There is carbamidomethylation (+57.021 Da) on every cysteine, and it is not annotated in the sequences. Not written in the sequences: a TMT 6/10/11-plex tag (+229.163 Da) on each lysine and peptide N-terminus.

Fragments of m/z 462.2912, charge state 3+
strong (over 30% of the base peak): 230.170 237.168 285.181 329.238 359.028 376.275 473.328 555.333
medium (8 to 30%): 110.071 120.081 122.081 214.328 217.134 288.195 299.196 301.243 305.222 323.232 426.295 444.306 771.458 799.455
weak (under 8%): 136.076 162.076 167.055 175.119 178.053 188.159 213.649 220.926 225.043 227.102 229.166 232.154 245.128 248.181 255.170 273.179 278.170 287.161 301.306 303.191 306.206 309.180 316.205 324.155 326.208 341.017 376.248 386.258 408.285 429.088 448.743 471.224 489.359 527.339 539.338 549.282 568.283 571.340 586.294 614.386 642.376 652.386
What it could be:
1. VPEPFIPK, very strong
Mods: only the fixed ones
Elemental formula: C62[13C]8H111N11[15N]2O15
Theoretical neutral mass: 1383.8532 Da
Bond coverage: 7 of 7
Precursor neutral mass: 1383.852 Da
Fragment annotation: y1 at 376.275; y2 at 473.328; y2(2+) at 237.168; b1 at 329.238; b2 at 426.295; b3 at 555.333; b4 at 652.386; b5 at 799.455; a1 at 301.243; a3 at 527.339; a5 at 771.458; int. PF-28 at 217.134; int. PE at 227.102; int. PF at 245.128; int. PEP at 324.155; int. PEPF at 471.224; imm F at 120.081; intact tag at 230.170

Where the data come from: Cleavage enzyme: trypsin.